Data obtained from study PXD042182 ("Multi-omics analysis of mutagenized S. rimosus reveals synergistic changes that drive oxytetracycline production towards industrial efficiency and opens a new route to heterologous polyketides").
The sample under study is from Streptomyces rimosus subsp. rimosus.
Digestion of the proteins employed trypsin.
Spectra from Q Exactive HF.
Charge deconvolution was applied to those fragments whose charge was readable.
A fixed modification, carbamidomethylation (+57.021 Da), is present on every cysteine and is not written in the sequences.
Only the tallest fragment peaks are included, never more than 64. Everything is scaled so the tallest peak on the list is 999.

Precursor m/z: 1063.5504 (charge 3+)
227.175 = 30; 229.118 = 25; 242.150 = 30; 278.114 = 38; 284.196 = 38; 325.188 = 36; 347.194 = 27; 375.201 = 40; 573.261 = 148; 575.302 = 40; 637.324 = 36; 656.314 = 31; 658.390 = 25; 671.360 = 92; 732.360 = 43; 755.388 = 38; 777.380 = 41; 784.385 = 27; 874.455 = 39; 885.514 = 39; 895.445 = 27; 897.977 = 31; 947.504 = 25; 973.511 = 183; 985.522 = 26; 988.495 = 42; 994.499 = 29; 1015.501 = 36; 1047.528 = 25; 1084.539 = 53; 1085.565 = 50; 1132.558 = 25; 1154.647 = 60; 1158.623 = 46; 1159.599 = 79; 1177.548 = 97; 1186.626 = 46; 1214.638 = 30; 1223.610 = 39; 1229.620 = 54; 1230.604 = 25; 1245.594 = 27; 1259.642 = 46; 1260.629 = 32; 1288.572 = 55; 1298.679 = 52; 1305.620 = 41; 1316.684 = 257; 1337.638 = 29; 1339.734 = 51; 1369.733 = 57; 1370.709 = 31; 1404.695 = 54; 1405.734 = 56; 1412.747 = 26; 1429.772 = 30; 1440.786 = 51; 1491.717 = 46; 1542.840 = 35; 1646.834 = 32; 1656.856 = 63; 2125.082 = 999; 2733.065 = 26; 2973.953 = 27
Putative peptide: GGYVLFEAEGGEPQVILIGTGSEVQLAVEAR (confidence 0.90)
PTMs: none; Molecular formula: C142H226N36O47; Theoretical neutral mass: 3187.6401 Da; Cleavages seen: 10 of 30; Stretches of unproven order: G1-Y3, V4-F6, E7-I16, G21-E23, V24-Q25, L26-V28, E29-R31
Explained peaks:
ion	m/z
b(3)	278.114
y(3)	375.201
b(6)	637.324
y(6)	658.390
y(8)	885.514
y(11)	1158.623
y(12)	1259.642
b(13)-H2O	1288.572
y(13)-H2O	1298.679
y(13)	1316.684
y(14)-NH3	1412.747
y(14)	1429.772
y(15)	1542.840
b(16)	1646.834